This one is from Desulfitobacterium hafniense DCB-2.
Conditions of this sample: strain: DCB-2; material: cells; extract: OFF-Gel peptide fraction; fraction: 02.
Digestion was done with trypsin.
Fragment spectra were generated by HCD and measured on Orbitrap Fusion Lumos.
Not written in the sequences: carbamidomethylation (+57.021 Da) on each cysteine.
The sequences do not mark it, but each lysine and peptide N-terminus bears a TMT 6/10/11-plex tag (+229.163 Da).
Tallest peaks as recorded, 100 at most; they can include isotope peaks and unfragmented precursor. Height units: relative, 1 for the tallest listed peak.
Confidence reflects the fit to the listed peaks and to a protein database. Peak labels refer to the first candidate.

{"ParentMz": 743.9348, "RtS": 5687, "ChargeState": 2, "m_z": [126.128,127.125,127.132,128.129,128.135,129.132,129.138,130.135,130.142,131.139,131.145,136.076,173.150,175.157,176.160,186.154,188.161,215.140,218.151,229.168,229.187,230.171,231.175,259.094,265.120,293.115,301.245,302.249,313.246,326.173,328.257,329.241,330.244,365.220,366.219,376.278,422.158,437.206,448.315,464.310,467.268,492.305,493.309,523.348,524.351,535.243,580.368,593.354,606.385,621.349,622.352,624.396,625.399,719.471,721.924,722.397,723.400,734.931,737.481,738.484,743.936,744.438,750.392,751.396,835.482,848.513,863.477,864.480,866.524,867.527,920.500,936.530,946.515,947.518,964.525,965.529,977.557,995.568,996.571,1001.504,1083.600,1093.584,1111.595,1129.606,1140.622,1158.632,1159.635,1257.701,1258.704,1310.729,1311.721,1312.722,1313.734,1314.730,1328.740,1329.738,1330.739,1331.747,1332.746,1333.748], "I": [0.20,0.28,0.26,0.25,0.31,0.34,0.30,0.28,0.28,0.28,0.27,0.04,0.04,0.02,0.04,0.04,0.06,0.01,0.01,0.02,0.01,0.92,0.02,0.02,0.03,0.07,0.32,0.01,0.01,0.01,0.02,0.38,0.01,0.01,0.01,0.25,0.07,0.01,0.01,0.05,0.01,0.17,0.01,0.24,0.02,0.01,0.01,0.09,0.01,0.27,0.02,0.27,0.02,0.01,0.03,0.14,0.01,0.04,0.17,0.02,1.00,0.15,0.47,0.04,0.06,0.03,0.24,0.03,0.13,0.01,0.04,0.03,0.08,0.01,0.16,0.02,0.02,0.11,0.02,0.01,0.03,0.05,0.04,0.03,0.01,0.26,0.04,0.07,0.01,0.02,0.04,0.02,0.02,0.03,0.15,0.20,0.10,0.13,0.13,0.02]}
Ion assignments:
376.278,y1 +K
523.348,y2 +F
624.396,y3 +T
737.481,y4 +L
866.524,y5 +E
995.568,y6 +E
1158.632,y7 +Y
329.241,b1 +V
492.305,b2 +Y
621.349,b3 +E
750.392,b4 +E
863.477,b5 +L
964.525,b6 +T
1111.595,b7 +F
606.385,y3-H2O
719.471,y4-H2O
848.513,y5-H2O
977.557,y6-H2O
1140.622,y7-H2O
946.515,b6-H2O
1093.584,b7-H2O
301.245,a1
464.310,a2
593.354,a3
722.397,a4
835.482,a5
936.530,a6
1083.600,a7
734.931,parent-H2O^2
743.936,parent^2
215.140,internal-LT
259.094,internal-EE
265.120,internal-YE-CO
293.115,internal-YE
422.158,internal-YEE
535.243,internal-YEEL
136.076,Y immonium
230.171,tag ion
126.128,tag reporter
127.125,tag reporter
127.132,tag reporter
128.129,tag reporter
128.135,tag reporter
129.132,tag reporter
129.138,tag reporter
130.135,tag reporter
130.142,tag reporter
131.139,tag reporter
131.145,tag reporter
231.175,tag ion isotope
302.249,a1 isotope
330.244,b1 isotope
493.309,b2 isotope
524.351,y2 isotope
622.352,b3 isotope
625.399,y3 isotope
723.400,a4 isotope
738.484,y4 isotope
744.438,parent^2 isotope
751.396,b4 isotope
864.480,b5 isotope
867.527,y5 isotope
947.518,b6-H2O isotope
965.529,b6 isotope
996.571,y6 isotope
1159.635,y7 isotope
Candidate sequences: {"VYEELTFK": "99%"}
Share of listed intensity explained: 88%
Backbone bonds with an ion: 7 of 7
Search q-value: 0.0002
Taxon: Desulfitobacterium hafniense
Neutral mass: 1485.855 Da
Order not shown by the fragments: none